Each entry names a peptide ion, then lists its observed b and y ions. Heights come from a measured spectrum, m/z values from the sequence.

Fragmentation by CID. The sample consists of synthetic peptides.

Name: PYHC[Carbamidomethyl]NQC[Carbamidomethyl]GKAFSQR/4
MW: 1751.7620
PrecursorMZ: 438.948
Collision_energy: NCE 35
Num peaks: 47
152.092 1 y2++
175.119 9 y1
195.608 2 y3++
199.595 20 b3++
246.142 1 y6+++
261.123 4 b2
269.143 16 y4++
279.610 9 b4++
303.178 17 y2
304.661 5 y5++
336.632 42 b5++
361.178 7 y9+++
368.709 7 y6++
382.492 10 b9+++
390.210 97 y3
397.219 63 y7++
398.182 60 b3
399.193 21 y10+++
400.661 65 b6++
406.171 24 b10+++
452.536 59 y11+++
455.194 7 b11+++
477.235 100 y8++
480.676 8 b7++
484.205 4 b12+++
498.223 39 y12+++
509.187 15 b8++
526.891 7 b13+++
537.278 69 y4
541.264 48 y9++
558.213 10 b4
573.234 35 b9++
598.285 41 y10++
608.315 71 y5
608.753 71 b10++
672.256 13 b5
678.301 45 y11++
682.287 3 b11++
736.410 2 y6
746.830 1 y12++
793.432 1 y7
800.314 5 b6
828.362 1 y13++
953.462 1 y8
960.345 2 b7
1017.367 4 b8
1081.521 1 y9

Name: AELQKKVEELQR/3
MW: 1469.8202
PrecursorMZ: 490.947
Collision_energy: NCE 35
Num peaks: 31
152.092 1 y2++
175.119 2 y1
201.087 16 b2
273.156 1 y4++
303.178 4 y2
314.171 3 b3
337.677 1 y5++
349.713 1 b6++
387.211 2 y6++
399.248 8 b7++
416.262 10 y3
442.230 3 b4
451.259 8 y7++
463.769 3 b8++
515.306 18 y8++
528.290 2 b9++
545.304 18 y4
570.325 23 b5
579.336 13 y9++
584.832 3 b10++
635.878 100 y10++
648.862 2 b11++
674.347 18 y5
698.420 5 b6
700.399 7 y11++
773.415 8 y6
797.488 1 b7
901.510 4 y7
926.531 1 b8
1029.605 1 y8
1168.657 1 b10

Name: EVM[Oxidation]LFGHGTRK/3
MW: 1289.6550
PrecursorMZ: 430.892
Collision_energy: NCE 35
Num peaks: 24
147.113 2 y1
152.111 1 y2++
229.118 3 b2
231.145 1 y4++
299.675 3 y5++
303.214 1 y2
328.185 83 y6++
376.154 2 b3
401.720 100 y7++
415.697 3 b7++
444.208 3 b8++
458.262 82 y8++
461.283 2 y4
489.238 2 b4
494.731 1 b9++
531.779 64 y9++
572.782 4 b10++
581.313 3 y10++
636.306 1 b5
655.363 1 y6
693.328 1 b6
915.516 1 y8
988.456 1 b9
1062.551 1 y9

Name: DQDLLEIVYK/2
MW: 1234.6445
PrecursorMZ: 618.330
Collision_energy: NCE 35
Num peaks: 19
244.093 22 b2
310.176 53 y2
326.189 1 y5++
359.120 31 b3
409.245 42 y3
439.273 1 y7++
472.204 32 b4
522.329 31 y4
560.816 4 y9++
585.288 41 b5
651.371 65 y5
714.330 22 b6
764.455 85 y6
827.415 33 b7
877.539 31 y7
926.483 65 b8
992.566 100 y8
1089.546 18 b9
1120.625 1 y9

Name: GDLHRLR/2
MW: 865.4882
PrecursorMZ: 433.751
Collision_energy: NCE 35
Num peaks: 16
173.056 1 b2
175.119 3 y1
286.140 1 b3
288.203 2 y2
290.154 1 b5++
291.185 3 y4++
346.696 1 b6++
347.727 100 y5++
405.241 2 y6++
423.199 1 b4
444.304 1 y3
579.300 2 b5
581.363 1 y4
692.384 3 b6
694.447 1 y5
809.474 1 y6